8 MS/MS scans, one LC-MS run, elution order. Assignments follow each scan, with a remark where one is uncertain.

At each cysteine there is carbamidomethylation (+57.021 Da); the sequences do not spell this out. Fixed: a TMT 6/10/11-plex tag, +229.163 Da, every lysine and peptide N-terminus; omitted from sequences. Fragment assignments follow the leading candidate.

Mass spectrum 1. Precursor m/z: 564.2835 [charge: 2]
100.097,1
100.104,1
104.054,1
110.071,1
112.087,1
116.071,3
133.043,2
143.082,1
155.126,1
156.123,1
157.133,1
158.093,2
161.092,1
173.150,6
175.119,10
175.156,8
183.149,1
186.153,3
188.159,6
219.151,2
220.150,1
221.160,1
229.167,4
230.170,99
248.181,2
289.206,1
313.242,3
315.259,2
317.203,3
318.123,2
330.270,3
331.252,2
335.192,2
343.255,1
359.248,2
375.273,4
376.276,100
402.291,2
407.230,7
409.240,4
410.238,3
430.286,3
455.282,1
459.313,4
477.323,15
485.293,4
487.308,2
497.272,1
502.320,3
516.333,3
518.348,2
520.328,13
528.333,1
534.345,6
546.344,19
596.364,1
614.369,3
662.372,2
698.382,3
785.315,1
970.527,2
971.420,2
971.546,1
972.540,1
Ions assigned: nothing assigned
Shortlist: unidentified
Observed mass: 1126.552 Da

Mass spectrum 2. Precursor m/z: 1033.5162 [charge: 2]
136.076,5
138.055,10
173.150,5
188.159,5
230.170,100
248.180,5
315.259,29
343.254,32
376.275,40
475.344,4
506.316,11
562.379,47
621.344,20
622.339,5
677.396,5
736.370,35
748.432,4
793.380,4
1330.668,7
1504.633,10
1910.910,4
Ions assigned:
  136.076 Y immonium
  230.170 cleaved tag
  315.259 a1
  343.254 b1
  376.275 y1
  475.344 y2
  506.316 b2
  562.379 y3
  621.344 b3
  677.396 y4
  736.370 b4
  748.432 y5
  1330.668 y11
Shortlist:
* IYDDGSSTSYADSVK, very high, 99%
Modified residues: only the fixed ones; Observed mass: 2065.018 Da; Peptide ends: one end was not made by the enzyme

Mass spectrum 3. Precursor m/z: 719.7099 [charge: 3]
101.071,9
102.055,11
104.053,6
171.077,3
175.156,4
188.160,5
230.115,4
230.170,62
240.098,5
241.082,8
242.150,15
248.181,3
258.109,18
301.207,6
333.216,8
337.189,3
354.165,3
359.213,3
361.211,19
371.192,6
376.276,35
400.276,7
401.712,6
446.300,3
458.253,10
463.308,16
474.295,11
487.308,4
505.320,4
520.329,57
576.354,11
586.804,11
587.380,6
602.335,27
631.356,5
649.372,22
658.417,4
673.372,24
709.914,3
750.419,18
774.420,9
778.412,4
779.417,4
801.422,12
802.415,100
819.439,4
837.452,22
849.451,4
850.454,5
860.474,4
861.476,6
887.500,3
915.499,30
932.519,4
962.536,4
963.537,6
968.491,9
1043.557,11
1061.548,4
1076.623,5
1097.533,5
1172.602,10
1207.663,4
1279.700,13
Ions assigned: nothing assigned
Shortlist: not identified
Observed mass: 2156.108 Da

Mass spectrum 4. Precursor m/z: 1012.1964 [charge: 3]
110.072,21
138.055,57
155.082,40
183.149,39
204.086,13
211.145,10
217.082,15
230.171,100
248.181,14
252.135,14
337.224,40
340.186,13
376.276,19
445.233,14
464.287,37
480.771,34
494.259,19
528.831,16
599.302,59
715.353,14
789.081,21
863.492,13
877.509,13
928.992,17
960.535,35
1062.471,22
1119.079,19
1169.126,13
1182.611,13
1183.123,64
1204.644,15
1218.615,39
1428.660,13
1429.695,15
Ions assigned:
  217.082 y2-H2O
  230.171 cleaved tag
  252.135 internal-PGP
  340.186 internal-LPE
  445.233 y4
  480.771 b4(2+)
  494.259 internal-PGPLE
  599.302 y6
  877.509 b11(2+)
  960.535 b4
  1119.079 b15(2+)
  1183.123 b16(2+)
Shortlist:
* EKEN[+0.9840]QDRPLALPEQEQAPGPLES, high, 90%
Modified residues: deamidation on N4; Observed mass: 3033.567 Da

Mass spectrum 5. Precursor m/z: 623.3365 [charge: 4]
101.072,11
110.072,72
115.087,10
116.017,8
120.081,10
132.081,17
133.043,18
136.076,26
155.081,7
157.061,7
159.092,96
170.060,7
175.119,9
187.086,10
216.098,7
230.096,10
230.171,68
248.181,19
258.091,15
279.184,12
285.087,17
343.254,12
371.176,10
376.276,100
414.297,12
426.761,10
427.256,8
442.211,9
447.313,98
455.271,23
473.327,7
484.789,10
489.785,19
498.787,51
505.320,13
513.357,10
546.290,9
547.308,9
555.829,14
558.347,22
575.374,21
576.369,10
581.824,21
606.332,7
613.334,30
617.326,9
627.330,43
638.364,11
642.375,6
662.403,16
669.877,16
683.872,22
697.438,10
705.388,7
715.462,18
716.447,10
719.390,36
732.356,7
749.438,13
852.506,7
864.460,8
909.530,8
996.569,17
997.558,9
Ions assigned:
  101.072 Q immonium
  110.072 H immonium
  133.043 C(cam) immonium
  159.092 W immonium
  216.098 internal-SQ
  230.096 internal-PC-CO
  230.171 cleaved tag
  258.091 internal-PC
  343.254 b1
  371.176 internal-PCL
  376.276 y1
  426.761 b6(2+)
  442.211 internal-PCLA
  447.313 y2
  455.271 b7(2+)
  489.785 b8-H2O(2+)
  498.787 b8(2+)
  513.357 b3
  558.347 y3-NH3
  575.374 y3
  627.330 b10(2+)
  662.403 y4
  683.872 b11(2+)
  697.438 b5-H2O
  715.462 b5
  719.390 b12(2+)
  749.438 y5
  852.506 b6
  864.460 y6
  909.530 b7
  996.569 b8
Shortlist:
* LAVTTHGSPCLAWDSSQAK selected as M+3, very high, 99%
Modified residues: only the fixed ones; Observed mass: 2489.317 Da (M+3 peak)

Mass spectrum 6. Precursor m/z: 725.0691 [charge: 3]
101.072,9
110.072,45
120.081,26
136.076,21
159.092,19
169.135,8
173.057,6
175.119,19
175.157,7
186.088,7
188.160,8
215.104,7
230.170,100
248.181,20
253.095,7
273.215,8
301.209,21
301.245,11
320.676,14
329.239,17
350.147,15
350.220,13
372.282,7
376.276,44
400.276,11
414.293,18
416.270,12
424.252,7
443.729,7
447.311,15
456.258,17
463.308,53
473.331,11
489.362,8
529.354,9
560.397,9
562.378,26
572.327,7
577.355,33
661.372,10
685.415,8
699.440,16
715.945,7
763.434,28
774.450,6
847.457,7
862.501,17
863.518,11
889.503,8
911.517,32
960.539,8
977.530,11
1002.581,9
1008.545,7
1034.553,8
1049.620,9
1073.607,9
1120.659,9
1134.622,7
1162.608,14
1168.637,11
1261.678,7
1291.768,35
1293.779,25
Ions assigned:
  101.072 Q immonium
  110.072 H immonium
  136.076 Y immonium
  159.092 W immonium
  173.057 internal-DG
  186.088 internal-GQ
  215.104 internal-VD
  230.170 cleaved tag
  253.095 internal-DH
  273.215 a1
  301.209 b1
  350.147 internal-YW
  350.220 y4(2+)
  376.276 y1
  414.293 b2
  456.258 y6(2+)
  463.308 y2
  562.378 y3
  577.355 b3
  699.440 y4
  763.434 b4
  862.501 b5
  911.517 y6
  977.530 b6
  1034.553 b7
  1134.622 a8
  1162.608 b8
  1261.678 b9
Shortlist:
* ALYWVDGQVPDHVSK selected as M+1, very high, 99%
Modified residues: only the fixed ones; Observed mass: 2172.185 Da (M+1 peak)

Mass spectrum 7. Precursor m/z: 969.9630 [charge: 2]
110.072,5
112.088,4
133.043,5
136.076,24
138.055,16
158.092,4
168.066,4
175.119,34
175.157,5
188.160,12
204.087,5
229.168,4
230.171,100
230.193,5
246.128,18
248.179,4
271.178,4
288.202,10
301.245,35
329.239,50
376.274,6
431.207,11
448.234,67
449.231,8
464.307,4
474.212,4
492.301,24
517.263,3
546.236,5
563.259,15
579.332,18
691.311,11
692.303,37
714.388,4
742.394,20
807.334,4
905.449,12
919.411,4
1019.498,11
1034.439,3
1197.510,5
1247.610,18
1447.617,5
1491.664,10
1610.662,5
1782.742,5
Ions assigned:
  112.088 R-NH3 immonium
  133.043 C(cam) immonium
  136.076 Y immonium
  158.092 y1-NH3
  175.119 y1
  230.171 cleaved tag
  271.178 y2-NH3
  288.202 y2
  301.245 a1
  329.239 b1
  431.207 y3-NH3
  448.234 y3
  464.307 a2
  492.301 b2
  546.236 y4-NH3
  563.259 y4
  579.332 b3
  692.303 y5
  742.394 b4
  807.334 y6
  905.449 b5
  1019.498 b6
  1034.439 y8
  1197.510 y9
  1247.610 b8
  1447.617 y11
  1491.664 b10
  1610.662 y12
Shortlist:
* VYSYYNLDEN[+0.9840]CIR, very high, 99%
Modified residues: deamidation on N10; Observed mass: 1937.911 Da

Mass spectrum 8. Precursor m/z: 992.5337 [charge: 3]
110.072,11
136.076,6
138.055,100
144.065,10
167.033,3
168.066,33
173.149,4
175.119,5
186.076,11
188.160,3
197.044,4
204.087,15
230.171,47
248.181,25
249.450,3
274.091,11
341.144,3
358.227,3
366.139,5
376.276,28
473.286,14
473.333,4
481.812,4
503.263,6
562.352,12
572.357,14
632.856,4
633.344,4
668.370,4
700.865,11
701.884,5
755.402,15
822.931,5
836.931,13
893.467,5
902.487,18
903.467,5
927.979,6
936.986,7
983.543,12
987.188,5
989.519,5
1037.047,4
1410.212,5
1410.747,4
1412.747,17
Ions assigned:
  136.076 Y immonium
  230.171 cleaved tag
  341.144 internal-PNE
  358.227 b1
  376.276 y1
  562.352 y2
  632.856 b7(2+)
  668.370 b8(2+)
  755.402 b10(2+)
  836.931 b11(2+)
  893.467 b12(2+)
  902.487 y5
  927.979 b13-H2O(2+)
  936.986 b13(2+)
  989.519 y6
  1037.047 b15(2+)
Shortlist:
* QSNNKYAASSYLSLSPNEWK selected as M+1, very high, 99%
Modified residues: only the fixed ones; Observed mass: 2974.579 Da (M+1 peak)

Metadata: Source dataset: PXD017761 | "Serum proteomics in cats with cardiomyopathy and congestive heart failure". In terms of species, the sample is from Felis catus. Conditions of this sample: material: serum. The peptides come from proteins digested with trypsin. The data come from Q Exactive.